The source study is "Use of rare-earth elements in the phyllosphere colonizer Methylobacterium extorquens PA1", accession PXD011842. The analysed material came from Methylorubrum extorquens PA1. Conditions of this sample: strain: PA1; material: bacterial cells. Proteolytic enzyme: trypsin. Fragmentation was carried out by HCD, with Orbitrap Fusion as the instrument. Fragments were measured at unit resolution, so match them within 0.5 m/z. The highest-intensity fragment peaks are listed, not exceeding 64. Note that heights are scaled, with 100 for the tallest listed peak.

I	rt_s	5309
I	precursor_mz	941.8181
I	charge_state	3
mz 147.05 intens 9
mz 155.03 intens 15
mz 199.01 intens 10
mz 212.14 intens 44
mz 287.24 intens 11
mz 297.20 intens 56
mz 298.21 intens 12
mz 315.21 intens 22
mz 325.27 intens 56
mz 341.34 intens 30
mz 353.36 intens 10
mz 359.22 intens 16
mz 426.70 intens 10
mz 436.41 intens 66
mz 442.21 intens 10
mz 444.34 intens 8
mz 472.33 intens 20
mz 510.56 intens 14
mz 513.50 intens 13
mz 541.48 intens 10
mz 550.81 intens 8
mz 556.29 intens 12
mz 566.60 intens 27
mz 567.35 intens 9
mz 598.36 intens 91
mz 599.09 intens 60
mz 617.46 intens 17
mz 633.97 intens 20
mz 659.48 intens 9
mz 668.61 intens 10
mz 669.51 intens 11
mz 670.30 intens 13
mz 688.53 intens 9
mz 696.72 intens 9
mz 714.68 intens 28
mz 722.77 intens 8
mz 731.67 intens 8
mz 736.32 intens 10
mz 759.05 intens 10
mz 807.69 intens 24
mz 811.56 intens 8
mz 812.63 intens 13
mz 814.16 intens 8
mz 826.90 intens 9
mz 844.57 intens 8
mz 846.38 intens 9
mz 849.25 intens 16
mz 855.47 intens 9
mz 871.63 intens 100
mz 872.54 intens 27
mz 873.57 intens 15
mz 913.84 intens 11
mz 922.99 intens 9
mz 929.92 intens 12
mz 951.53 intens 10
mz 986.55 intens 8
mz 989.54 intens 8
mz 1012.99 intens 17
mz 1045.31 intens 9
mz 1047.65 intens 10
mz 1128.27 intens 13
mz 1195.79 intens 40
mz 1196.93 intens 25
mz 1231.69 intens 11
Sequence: LLNMLTLAAASDQTGGAPGGLPGGM[+15.9949]PTPAK (confidence 0.90)
PTMs: oxidation on M25; Calculated monoisotopic mass: 2822.4307 Da; Error: +0.6 ppm; Share of listed intensity explained: 46%; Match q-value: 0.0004; Neutral mass: 2822.432 Da
Interpreted peaks: y1+ at 147.05 | y3+ at 315.21 | y5+ at 513.50 | y9+ at 871.63 | y9++ at 436.41 | y13+ at 1195.79 | y13++ at 598.36 | y14++ at 633.97 | b3+ at 341.34 | b4+ at 472.33 | y3-H2O+ at 297.20 | b6-NH3+ at 669.51 | b23-H2O++ at 1045.31 | a4+ at 444.34 | y23++ or b10+ at 1012.99 | y9+ isotope at 872.54 | y13+ isotope at 1196.93